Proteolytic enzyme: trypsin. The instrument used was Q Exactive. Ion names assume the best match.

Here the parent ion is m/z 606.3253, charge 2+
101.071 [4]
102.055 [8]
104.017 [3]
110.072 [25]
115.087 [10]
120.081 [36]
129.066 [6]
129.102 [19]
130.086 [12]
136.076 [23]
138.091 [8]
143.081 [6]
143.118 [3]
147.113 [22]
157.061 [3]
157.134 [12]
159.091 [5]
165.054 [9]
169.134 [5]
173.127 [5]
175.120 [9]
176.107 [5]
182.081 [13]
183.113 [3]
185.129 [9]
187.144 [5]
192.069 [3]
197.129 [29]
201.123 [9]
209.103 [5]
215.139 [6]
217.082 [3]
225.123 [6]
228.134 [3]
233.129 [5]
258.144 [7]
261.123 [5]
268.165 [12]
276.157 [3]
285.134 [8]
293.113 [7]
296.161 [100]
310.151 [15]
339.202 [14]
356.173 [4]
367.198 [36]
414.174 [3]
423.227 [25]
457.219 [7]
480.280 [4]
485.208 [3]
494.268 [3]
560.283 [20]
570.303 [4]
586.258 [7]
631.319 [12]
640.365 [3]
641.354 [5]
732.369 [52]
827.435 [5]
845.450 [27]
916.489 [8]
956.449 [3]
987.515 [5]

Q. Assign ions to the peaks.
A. 147.113: y1, 276.157: y2, 423.227: y3, 560.283: y4, 631.319: y5, 732.369: y6, 845.450: y7, 916.489: y8, 494.268: y9^2+, 225.123: b2, 296.161: b3, 367.198: b4, 480.280: b5, 129.102: y1-H2O, 130.086: y1-NH3, 258.144: y2-H2O, 827.435: y7-H2O, 197.129: a2, 268.165: a3, 339.202: a4, 115.087: int AA-CO, 143.081: int AA, 157.134: int IA-CO, 185.129: int IA, 187.144: int LT-CO, 209.103: int AH, 215.139: int LT, 285.134: int HF, 310.151: int TAH, 356.173: int AHF, 457.219: int TAHF, 101.071: Q immonium, 102.055: E immonium, 110.072: H immonium, 120.081: F immonium

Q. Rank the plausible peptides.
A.
* (pyro)-QIAALTAHFEK (confidence 99%)

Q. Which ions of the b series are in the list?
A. b2, b3, b4 and b5.